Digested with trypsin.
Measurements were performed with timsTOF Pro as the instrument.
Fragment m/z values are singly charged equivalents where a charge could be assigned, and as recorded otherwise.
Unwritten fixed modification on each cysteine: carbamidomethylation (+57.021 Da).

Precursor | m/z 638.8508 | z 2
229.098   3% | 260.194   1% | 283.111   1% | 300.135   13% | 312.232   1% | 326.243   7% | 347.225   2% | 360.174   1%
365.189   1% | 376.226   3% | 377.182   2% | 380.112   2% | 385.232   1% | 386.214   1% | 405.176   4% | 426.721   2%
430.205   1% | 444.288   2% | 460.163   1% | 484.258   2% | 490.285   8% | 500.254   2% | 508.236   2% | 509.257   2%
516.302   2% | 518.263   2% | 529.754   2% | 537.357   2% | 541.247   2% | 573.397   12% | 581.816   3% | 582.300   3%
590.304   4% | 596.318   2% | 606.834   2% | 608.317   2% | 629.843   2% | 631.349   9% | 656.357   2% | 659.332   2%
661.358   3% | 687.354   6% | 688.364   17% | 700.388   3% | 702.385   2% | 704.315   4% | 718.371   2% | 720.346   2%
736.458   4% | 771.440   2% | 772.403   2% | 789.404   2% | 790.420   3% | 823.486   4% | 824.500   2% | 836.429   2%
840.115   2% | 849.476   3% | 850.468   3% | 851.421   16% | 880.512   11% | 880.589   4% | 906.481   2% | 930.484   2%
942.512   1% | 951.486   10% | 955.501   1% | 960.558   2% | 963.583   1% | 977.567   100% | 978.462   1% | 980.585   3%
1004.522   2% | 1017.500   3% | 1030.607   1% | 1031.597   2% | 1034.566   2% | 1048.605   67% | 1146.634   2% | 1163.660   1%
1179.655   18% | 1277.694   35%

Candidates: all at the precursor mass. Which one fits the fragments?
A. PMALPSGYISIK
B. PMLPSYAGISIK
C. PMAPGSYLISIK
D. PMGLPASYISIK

The answer is C, PMAPGSYLISIK. Totals of matched b and y ions: 9 for A, 8 for B, 15 for C and 7 for D.

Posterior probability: 0.99
Peak annotations: b2 at 229.10, y2 at 260.19, b3 at 300.14, y3 at 347.23, int. PGSY at 405.18, y10-NH3(2+) at 516.30, int. PGSYL at 518.26, b6 at 541.25, y5 at 573.40, y11-NH3(2+) at 581.82, parent-H2O(2+) at 629.84, b7 at 704.32, y6 at 736.46, y7 at 823.49, y8 at 880.51, b9 at 930.48, y9-NH3 at 960.56, y9 at 977.57, b10 at 1017.50, y10-H2O at 1030.61, y10-NH3 at 1031.60, y10 at 1048.61, y11 at 1179.66